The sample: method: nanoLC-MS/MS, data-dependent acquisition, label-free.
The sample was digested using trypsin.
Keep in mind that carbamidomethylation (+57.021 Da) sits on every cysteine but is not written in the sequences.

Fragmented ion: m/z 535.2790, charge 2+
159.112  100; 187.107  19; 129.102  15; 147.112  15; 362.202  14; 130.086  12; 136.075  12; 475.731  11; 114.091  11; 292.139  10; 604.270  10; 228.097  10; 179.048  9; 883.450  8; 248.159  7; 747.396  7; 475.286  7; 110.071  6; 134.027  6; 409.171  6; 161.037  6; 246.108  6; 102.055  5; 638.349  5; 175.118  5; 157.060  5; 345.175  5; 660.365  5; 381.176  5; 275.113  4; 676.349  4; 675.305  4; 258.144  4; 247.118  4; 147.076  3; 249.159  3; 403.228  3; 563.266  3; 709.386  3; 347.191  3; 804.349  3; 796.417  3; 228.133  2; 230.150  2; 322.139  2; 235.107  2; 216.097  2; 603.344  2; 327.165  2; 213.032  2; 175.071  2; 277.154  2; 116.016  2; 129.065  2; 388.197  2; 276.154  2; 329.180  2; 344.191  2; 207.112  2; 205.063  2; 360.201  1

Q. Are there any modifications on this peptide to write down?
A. None to report.

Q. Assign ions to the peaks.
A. y1 at 147.112; y2 at 248.159; y3 at 362.202; y4 at 475.286; y5 at 638.349; y6 at 709.386; y7 at 796.417; y8 at 883.450; b2 at 187.107; y1-H2O at 129.102; y1-NH3 at 130.086; y2-H2O at 230.150; y3-H2O at 344.191; y3-NH3 at 345.175; a2 at 159.112; internal-SS-CO at 147.076; internal-SS-H2O at 157.060; internal-SS at 175.071; internal-AY-CO at 207.112; internal-NT at 216.097; internal-SSA-H2O at 228.097; internal-IN at 228.133; internal-AY at 235.107; internal-SSA at 246.108; internal-YI-CO at 249.159; internal-YI at 277.154; internal-SAY at 322.139; internal-INT at 329.180; internal-SSAY at 409.171; imm(Y) at 136.075

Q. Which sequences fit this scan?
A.
* SVSSAYINTK [very strong, 99%]

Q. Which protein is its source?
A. Histidine-rich glycoprotein (Hrg, Q99PS8), residues 128 to 137.